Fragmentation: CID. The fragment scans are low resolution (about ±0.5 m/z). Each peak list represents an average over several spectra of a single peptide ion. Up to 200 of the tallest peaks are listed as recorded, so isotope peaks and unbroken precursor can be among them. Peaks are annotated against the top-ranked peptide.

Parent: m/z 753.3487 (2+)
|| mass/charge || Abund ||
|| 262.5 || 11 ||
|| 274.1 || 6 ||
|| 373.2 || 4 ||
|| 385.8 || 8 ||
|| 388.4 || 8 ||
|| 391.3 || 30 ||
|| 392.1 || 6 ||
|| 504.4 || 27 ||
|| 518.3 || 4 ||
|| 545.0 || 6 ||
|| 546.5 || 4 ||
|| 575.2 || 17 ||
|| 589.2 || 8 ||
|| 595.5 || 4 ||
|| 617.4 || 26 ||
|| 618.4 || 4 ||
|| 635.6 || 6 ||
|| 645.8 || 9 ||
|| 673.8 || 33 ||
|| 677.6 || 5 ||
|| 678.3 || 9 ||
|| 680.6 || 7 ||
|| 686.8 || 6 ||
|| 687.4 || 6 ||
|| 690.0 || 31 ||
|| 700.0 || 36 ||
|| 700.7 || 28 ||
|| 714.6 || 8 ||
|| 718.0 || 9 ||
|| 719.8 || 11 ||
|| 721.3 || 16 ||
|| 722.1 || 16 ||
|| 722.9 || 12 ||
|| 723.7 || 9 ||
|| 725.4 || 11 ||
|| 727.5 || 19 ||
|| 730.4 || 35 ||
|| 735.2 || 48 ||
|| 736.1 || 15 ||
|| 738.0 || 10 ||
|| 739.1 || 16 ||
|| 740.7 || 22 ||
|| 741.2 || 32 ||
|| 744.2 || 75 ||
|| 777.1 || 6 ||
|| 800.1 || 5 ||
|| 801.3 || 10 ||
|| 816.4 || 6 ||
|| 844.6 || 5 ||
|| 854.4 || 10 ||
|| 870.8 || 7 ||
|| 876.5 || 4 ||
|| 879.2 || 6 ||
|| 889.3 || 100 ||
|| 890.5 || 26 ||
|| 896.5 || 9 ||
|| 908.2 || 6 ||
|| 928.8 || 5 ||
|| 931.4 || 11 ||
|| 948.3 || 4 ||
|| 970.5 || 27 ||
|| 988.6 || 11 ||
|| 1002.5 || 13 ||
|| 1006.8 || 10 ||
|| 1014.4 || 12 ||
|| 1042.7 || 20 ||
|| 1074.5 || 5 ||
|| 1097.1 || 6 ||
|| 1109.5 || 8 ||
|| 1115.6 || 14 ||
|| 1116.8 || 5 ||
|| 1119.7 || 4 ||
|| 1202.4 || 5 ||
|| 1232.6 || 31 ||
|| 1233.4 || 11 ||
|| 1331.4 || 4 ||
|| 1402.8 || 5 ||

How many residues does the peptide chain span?
13 residues in total.

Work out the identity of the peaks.
y(3) 391.3, y(4) 504.4, y(5) 575.2, y(8) 889.3, y(9) 988.6, y(11) 1232.6, b(2) 274.1, b(4) 518.3, b(5) 617.4, b(7) 816.4, b(8) 931.4, b(9) 1002.5, b(10) 1115.6, y(3)-H2O 373.2, y(9)-H2O 970.5, a(5) 589.2, p-H2O++ 744.2, y(3) isotope 392.1, b(5) isotope 618.4, y(11) isotope 1233.4

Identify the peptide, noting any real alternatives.
1. IC(cam)DEVAQDAIESR: secure

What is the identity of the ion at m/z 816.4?
m/z 816.4 is labelled b(7), which refers to the first 7 residues (ICDEVAQ), charge 1+.

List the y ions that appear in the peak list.
y3, y4, y5, y8, y9 and y11.

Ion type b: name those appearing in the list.
b2, b4, b5, b7, b8, b9 and b10.